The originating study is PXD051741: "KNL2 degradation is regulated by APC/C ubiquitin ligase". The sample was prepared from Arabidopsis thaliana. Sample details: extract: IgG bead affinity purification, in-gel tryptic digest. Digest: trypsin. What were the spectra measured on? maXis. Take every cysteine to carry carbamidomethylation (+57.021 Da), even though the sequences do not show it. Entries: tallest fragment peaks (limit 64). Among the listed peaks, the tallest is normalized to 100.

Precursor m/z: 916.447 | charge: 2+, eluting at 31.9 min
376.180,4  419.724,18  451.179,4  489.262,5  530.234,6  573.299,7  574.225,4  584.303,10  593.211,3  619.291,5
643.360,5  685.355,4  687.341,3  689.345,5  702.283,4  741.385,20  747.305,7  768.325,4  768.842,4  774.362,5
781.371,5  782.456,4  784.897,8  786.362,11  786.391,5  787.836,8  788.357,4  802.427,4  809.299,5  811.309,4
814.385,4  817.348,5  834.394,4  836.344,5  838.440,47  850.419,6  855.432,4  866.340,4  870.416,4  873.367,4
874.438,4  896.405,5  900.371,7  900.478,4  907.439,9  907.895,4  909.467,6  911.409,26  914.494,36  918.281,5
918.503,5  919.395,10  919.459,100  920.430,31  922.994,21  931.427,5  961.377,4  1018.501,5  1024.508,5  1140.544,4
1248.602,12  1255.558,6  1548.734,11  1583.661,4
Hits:
#1 (+26)-EKSNVTETDIAEINDK 0.35
Fragment matches:
* 376.180 = y3
* 489.262 = y4
* 689.345 = y6
* 802.427 = y7
* 1018.501 = y9
* 1248.602 = y11
* 1548.734 = y14
* 584.303 = b5
* 685.355 = b6
* 814.385 = b7
* 834.394 = b15-H2O++
* 907.439 = precursor-H2O++